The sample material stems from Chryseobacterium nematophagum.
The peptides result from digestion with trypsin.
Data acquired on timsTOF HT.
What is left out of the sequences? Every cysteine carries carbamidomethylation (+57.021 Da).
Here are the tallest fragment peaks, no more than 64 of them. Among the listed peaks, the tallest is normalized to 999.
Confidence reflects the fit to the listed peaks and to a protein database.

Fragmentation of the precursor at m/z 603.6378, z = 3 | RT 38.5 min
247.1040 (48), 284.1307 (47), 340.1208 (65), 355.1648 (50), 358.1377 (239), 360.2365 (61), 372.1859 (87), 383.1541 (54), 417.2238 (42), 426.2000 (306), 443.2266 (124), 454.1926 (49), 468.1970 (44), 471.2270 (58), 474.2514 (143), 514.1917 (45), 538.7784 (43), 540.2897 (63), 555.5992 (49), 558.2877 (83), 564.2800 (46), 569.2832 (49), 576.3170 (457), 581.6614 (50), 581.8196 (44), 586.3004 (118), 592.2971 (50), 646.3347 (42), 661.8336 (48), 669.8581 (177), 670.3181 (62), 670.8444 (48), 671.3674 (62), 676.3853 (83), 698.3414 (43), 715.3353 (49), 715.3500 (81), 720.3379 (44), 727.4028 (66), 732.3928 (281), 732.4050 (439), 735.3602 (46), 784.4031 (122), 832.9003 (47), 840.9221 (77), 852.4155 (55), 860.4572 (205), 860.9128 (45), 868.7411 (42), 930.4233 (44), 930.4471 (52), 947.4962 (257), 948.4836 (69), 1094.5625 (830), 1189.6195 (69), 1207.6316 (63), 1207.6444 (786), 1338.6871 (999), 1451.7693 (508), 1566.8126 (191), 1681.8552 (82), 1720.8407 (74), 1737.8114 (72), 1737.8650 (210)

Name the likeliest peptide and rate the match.
1) AGNDIMLFSQGVSEGKR (confidence 0.99)

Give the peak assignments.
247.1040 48 none
284.1307 47 none
340.1208 65 b(4)-H2O
355.1648 50 none
358.1377 239 b(4)
360.2365 61 y(3)
372.1859 87 none
383.1541 54 none
417.2238 42 none
426.2000 306 none
443.2266 124 a(5)
454.1926 49 b(5)-NH3
468.1970 44 none
471.2270 58 b(5)
474.2514 143 y(9)++
514.1917 45 none
538.7784 43 y(10)-H2O++
540.2897 63 none
555.5992 49 none
558.2877 83 none
564.2800 46 none
569.2832 49 none
576.3170 457 y(5)
581.6614 50 none
581.8196 44 none
586.3004 118 none
592.2971 50 none
646.3347 42 none
661.8336 48 none
669.8581 177 y(12)++
670.3181 62 none
670.8444 48 none
671.3674 62 none
676.3853 83 none
698.3414 43 none
715.3353 49 none
715.3500 81 b(7)
720.3379 44 none
727.4028 66 none
732.3928 281 none
732.4050 439 y(7)
735.3602 46 none
784.4031 122 none
832.9003 47 none
840.9221 77 y(15)++
852.4155 55 none
860.4572 205 y(8)
860.9128 45 y(16)-NH3++
868.7411 42 none
930.4233 44 none
930.4471 52 none
947.4962 257 y(9)
948.4836 69 none
1094.5625 830 y(10)
1189.6195 69 y(11)-H2O
1207.6316 63 none
1207.6444 786 y(11)
1338.6871 999 y(12)
1451.7693 508 y(13)
1566.8126 191 y(14)
1681.8552 82 none
1720.8407 74 y(16)-NH3
1737.8114 72 none
1737.8650 210 y(16)

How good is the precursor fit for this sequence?
Using the theoretical m/z of 603.6368, one obtains an error of +1.6 ppm.

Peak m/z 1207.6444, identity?
m/z 1207.6444, ion y(11), the last 11 residues (LFSQGVSEGKR), charge 1+.

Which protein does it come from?
beta-N-acetylhexosaminidase (D1631_00980, A0A3M7TCD3), residues 323 to 339 (other genes whose proteins hold it: 1).

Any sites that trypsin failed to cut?
Missed after K16; count 1.